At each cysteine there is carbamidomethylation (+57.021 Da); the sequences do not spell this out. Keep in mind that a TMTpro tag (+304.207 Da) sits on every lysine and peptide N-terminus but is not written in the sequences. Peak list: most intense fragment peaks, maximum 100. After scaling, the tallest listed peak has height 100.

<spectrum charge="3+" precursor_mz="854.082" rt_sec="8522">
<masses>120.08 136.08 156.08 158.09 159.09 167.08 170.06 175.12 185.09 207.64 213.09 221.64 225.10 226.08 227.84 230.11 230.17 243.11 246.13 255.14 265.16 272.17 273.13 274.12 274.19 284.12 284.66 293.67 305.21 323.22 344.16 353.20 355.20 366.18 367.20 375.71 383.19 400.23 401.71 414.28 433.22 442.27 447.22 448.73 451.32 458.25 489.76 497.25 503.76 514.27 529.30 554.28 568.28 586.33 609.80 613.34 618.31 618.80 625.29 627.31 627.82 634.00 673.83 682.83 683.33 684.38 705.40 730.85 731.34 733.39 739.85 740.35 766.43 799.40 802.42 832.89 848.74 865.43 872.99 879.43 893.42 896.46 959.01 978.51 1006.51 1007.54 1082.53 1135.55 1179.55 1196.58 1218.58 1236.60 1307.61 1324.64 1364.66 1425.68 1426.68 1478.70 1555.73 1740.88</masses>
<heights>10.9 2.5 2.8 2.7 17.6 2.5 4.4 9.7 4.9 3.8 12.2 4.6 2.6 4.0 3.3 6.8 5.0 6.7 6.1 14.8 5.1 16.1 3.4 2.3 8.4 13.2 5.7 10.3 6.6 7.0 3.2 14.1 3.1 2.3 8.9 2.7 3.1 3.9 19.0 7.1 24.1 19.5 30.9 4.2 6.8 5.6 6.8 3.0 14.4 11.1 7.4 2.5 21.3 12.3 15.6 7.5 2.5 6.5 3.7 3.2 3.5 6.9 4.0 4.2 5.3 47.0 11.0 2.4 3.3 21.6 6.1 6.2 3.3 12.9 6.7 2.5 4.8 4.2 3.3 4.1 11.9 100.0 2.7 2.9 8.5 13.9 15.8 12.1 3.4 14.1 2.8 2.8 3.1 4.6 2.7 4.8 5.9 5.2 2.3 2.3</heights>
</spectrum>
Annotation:
y1	175.12
y2	272.17
y3	400.23
y4	514.27
y5	613.34
y6	684.38
y7	799.40
y8	896.46
y8^2+	448.73
y9	1082.53
y10	1196.58
y11	1324.64
y12	1425.68
b1	442.27
b1^2+	221.64
b2	529.30
b2^2+	265.16
b3	586.33
b3^2+	293.67
b4	733.39
b4^2+	367.20
b5	893.42
b5^2+	447.22
b6	1006.51
b6^2+	503.76
b7	1135.55
b7^2+	568.28
b8	1236.60
b8^2+	618.80
b9	1364.66
b9^2+	682.83
b10	1478.70
b10^2+	739.85
b11^2+	832.89
y1-17	158.09
y2-17	255.14
y4-17	497.25
y8-17	879.43
y10-17	1179.55
y11-17	1307.61
b3-18^2+	284.66
b8-18	1218.58
b8-18^2+	609.80
b9-18^2+	673.83
b10-18^2+	730.85
b10-17^2+	731.34
a1	414.28
a4	705.40
a5	865.43
a6	978.51
int PD-28	185.09
int PD	213.09
int TQ	230.11
int QN	243.11
int CL-28	246.13
int CL	274.12
int PDA	284.12
int TQN	344.16
int PDAV	383.19
int PDAVNQ	625.29
Imm-F	120.08
Imm-W	159.09
intact tag	305.21
b9^2+ iso1	683.33
b10^2+ iso1	740.35
y12 iso1	1426.68
Peptide call: HSGFCLETQNWPDAVNQPR
Estimated probability: 99%
Elemental formula: C105[13C]7H167N31[15N]2O34S | Explained intensity: 78% | Bonds covered: 18 of 18 | Taxon: Homo sapiens | Observed mass: 2559.224 Da

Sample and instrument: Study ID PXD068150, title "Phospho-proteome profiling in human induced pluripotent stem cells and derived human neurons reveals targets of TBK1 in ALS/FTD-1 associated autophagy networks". Origin (species): Homo sapiens. The sample: method: TMTpro 18-plex, Orbitrap HCD MS2. The proteins were cleaved with trypsin. MS2 fragmentation method: HCD.